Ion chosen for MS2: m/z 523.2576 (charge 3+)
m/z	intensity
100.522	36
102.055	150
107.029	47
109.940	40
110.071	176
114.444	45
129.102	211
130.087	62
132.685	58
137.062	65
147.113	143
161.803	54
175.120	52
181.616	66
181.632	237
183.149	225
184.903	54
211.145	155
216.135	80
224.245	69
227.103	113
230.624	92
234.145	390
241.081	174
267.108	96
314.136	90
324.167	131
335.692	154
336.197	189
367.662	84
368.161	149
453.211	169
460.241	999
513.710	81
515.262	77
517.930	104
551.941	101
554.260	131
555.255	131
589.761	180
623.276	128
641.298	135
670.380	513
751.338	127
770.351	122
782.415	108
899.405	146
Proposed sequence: SVHETSQEPLPESK (99%)
Elemental formula: C66H106N18O26 | Calculated mass: 1566.7526 Da | Matched intensity: 62%
Interpreted peaks: y1 (147.11), y2 (234.15), y4 (460.24), y4^2 (230.62), y6 (670.38), y6^2 (335.69), b3 (324.17), b4 (453.21), b5 (554.26), y1-H2O (129.10), y1-NH3 (130.09), y2-H2O (216.14), b6-H2O (623.28), b7-H2O (751.34), internal PL-CO (183.15), internal PL (211.15), internal EP (227.10), internal HE (267.11), internal PES (314.14), Imm-E (102.06), Imm-H (110.07)

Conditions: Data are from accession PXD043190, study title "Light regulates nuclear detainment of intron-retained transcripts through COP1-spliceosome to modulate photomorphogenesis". Source species: Arabidopsis thaliana. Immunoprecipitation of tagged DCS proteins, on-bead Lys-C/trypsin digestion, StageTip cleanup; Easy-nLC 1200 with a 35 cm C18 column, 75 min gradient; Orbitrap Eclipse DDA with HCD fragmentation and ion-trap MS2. Experimental condition: genotype: DCS1 overexpression (YFP tag); treatment: immunoprecipitation bait DCS1 (YFP tag). The protease here was trypsin. The peptide ions were fragmented by HCD.